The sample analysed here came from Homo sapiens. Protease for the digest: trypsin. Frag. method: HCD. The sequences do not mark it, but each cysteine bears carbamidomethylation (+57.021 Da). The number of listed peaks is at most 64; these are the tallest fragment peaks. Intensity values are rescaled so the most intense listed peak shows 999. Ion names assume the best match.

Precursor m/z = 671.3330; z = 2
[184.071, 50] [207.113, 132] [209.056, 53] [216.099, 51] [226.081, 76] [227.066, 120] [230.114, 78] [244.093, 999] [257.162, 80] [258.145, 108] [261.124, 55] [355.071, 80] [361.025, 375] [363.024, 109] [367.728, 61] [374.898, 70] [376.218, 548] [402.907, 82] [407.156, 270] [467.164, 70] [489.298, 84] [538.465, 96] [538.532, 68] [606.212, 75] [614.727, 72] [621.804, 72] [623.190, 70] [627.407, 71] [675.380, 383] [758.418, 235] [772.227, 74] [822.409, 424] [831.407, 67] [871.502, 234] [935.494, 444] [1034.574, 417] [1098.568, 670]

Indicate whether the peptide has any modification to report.
Yes. To report: oxidation on M5.

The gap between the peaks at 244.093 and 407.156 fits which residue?
The gap equals 163.063 and corresponds to tyrosine (Y), which has a residue mass of 163.063.

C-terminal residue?
That is lysine (K).

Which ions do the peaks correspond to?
[(376.218, "y3 +TQK"), (489.298, "y4 +L"), (675.380, "y5 +W"), (822.409, "y6 +M(ox)"), (935.494, "y7 +L"), (1098.568, "y8 +Y"), (244.093, "b2 +DQ"), (407.156, "b3 +Y"), (257.162, "y2-H2O"), (258.145, "y2-NH3"), (758.418, "y6-CH4SO"), (871.502, "y7-CH4SO"), (226.081, "b2-H2O"), (227.066, "b2-NH3"), (216.099, "a2"), (230.114, "int(TQ)"), (261.124, "int(LM(ox))")]

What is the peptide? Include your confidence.
DQYLM(ox)WLTQK
Estimated probability: 0.99

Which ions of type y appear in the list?
y3, y4, y5, y6, y7 and y8.

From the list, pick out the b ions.
b2 and b3.